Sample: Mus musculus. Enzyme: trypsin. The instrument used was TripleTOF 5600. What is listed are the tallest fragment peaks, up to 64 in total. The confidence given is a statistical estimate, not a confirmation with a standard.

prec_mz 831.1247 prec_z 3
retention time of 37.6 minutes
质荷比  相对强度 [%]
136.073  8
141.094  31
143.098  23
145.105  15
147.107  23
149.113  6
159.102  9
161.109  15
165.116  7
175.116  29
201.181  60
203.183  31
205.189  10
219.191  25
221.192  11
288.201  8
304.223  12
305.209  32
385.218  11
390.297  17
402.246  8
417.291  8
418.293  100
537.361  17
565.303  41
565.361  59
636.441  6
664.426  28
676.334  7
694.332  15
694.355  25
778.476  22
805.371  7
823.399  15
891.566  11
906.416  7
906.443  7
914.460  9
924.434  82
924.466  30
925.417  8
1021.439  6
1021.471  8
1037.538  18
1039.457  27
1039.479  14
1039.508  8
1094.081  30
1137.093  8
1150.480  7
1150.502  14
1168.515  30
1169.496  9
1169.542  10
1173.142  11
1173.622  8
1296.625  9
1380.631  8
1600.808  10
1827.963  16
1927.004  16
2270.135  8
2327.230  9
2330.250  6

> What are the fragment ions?
mz,ion
175.116,y1 +R
288.201,y2 +L
402.246,y3 +N
565.303,y4 +Y
694.355,y5 +E
823.399,y6 +E
924.434,y7 +T
1039.479,y8 +D
1168.515,y9 +E
1600.808,y10 +K[iTRAQ8plex]
1827.963,y13 +GGI
914.460,y13(2+)
1927.004,y14 +V
1037.538,y15(2+) +F
418.293,b1 +[iTRAQ8plex]-I
565.361,b2 +F
664.426,b3 +V
778.476,b5 +GG
891.566,b6 +I
385.218,y3-NH3
676.334,y5-H2O
805.371,y6-H2O
906.443,y7-H2O
1021.471,y8-H2O
1150.502,y9-H2O
1094.081,b14-NH3(2+)
390.297,a1
537.361,a2
636.441,a3
136.073,imm. Y
305.209,whole tag

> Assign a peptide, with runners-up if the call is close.
[iTRAQ8plex]-IFVGGIK[iTRAQ8plex]EDTEEYNLR
P(correct): 99%

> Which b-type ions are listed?
b1, b2, b3, b5 and b6.